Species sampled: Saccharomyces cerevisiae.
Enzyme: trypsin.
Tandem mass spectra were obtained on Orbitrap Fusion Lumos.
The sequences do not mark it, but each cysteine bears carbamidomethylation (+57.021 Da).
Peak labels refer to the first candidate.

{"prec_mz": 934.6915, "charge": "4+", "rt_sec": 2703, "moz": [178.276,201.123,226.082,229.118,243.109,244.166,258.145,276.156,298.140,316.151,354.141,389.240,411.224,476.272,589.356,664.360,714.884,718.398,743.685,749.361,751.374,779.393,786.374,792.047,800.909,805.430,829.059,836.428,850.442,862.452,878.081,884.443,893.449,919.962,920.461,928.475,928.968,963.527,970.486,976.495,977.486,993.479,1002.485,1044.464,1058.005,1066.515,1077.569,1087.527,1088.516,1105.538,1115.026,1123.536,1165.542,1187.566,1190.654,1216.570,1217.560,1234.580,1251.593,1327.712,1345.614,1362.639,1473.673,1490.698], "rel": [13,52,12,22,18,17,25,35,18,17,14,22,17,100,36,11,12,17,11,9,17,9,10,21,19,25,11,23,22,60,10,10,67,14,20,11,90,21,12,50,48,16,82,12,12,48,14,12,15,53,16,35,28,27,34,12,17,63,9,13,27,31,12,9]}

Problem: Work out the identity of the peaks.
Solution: y2 +EK at 276.156, y3 +I at 389.240, y4 +S at 476.272, y5 +I at 589.356, y6 +E at 718.398, y7 +S at 805.430, y8 +G at 862.452, y9 +N at 976.495, y10 +E at 1105.538, y11 +E at 1234.580, y12 +Q at 1362.639, y13 +Q at 1490.698, b2 +DI at 229.118, b3 +S at 316.151, b7 at 751.374, b8 +V at 850.442, b9 +I at 963.527, b10 +N at 1077.569, b11 +I at 1190.654, b12 +H at 1327.712, b12++ at 664.360, b13++ +T at 714.884, b15++ +GN[Deamidated] at 800.909, b16++ +A at 836.428, b17++ +N at 893.449, b18++ +A at 928.968, b19++ +M[Oxidation] at 1002.485, b20++ +Q at 1066.515, b21++ +N at 1123.536, b21+++ at 749.361, b22++ +Q at 1187.566, b22+++ at 792.047, b23++ +Q at 1251.593, y2-H2O at 258.145, y10-H2O at 1087.527, y10-NH3 at 1088.516, y11-H2O at 1216.570, y11-NH3 at 1217.560, y12-NH3 at 1345.614, y13-NH3 at 1473.673, b3-H2O at 298.140, b4-H2O at 411.224, b17-H2O++ at 884.443, b18-H2O++ at 919.962, b18-NH3++ at 920.461, b19-H2O++ at 993.479, b20-NH3++ at 1058.005, b21-NH3++ at 1115.026, a2 at 201.123, int(QN) at 243.109

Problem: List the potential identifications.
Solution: DISIANHVINIHTGN[Deamidated]ANAM[Oxidation]QNQQEENGSEISIEK
Certainty: 0.95

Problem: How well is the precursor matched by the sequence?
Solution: m/z (calc) = 934.6933; error = -2.0 ppm.

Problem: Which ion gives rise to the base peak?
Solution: What appears at m/z 476.272 is y4, namely the last 4 residues (SIEK), charge 1+.